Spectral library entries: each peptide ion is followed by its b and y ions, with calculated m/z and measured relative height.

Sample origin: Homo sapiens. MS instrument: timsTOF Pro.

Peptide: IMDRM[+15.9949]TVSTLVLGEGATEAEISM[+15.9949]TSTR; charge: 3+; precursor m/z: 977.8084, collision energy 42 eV
(621.288 91) (y11(2+))
(834.891 79) (y16(2+))
(884.425 100) (y17(2+))
(896.453 82) (b17(2+))
(950.443 76) (b8)
(1117.556 36) (b21(2+))
(1164.575 50) (b10)
(1208.583 9) (y23(2+))

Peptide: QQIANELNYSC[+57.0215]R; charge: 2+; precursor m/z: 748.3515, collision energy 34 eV
(335.150 35) (y2)
(370.208 40) (b3)
(422.182 79) (y3)
(585.245 78) (y4)
(684.331 56) (b6)
(699.288 100) (y5)
(812.372 25) (y6)
(1055.458 13) (y8)

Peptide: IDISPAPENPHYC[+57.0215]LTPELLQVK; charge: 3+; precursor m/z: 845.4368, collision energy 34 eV
(342.202 96) (b3)
(374.240 84) (y3)
(429.234 93) (b4)
(487.324 36) (y4)
(526.287 77) (b5)
(597.324 62) (b6)
(600.408 49) (y5)
(600.836 72) (y10(2+))
(799.424 96) (y13(2+))
(826.503 55) (y7)
(969.493 100) (y16(2+))
(1053.538 45) (y18(2+))
(1097.054 82) (y19(2+))
(1153.596 8) (y20(2+))
(1200.666 100) (y10)
(1211.110 70) (y21(2+))

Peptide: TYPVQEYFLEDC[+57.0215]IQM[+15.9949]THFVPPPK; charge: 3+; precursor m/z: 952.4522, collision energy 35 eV
(265.118 65) (b2)
(341.218 60) (y3)
(362.171 49) (b3)
(438.271 44) (y4)
(461.239 65) (b4)
(461.761 71) (y8(2+))
(537.340 33) (y5)
(589.298 64) (b5)
(684.408 53) (y6)
(718.341 57) (b6)
(735.865 94) (y12(2+))
(793.379 82) (y13(2+))
(857.900 51) (y14(2+))
(881.404 37) (b7)
(914.442 100) (y15(2+))
(987.976 31) (y16(2+))
(1028.472 50) (b8)
(1069.508 42) (y17(2+))
(1134.029 49) (y18(2+))
(1141.556 12) (b9)
(1198.058 5) (y19(2+))
(1247.593 57) (y20(2+))
(1296.119 51) (y21(2+))

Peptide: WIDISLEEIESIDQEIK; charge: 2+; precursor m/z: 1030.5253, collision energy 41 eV
(300.171 65) (b2)
(389.239 83) (y3)
(415.198 100) (b3)
(517.298 58) (y4)
(528.282 95) (b4)
(615.314 37) (b5)
(632.325 54) (y5)
(728.398 85) (b6)
(745.409 20) (y6)
(832.441 38) (y7)
(857.440 22) (b7)
(961.484 47) (y8)
(986.483 74) (b8)
(1074.568 63) (y9)
(1099.567 43) (b9)
(1203.610 45) (y10)
(1228.610 14) (b10)
(1332.653 41) (y11)

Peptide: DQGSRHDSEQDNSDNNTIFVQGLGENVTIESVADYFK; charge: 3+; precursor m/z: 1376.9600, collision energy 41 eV
(572.271 65) (y4)
(829.409 45) (y7)
(958.452 44) (y8)
(1071.536 29) (y9)
(1194.508 75) (b21(2+))
(1223.019 43) (b22(2+))
(1271.652 24) (y11)
(1372.593 100) (b25(2+))

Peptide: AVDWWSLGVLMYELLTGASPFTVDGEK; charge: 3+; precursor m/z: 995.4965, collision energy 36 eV
(286.140 98) (b3)
(446.724 52) (y8(2+))
(604.793 100) (y12(2+))
(661.335 86) (y13(2+))
(858.414 76) (b7)
(892.441 36) (y8)
(979.473 69) (y9)
(1107.532 38) (y11)
(1208.579 24) (y12)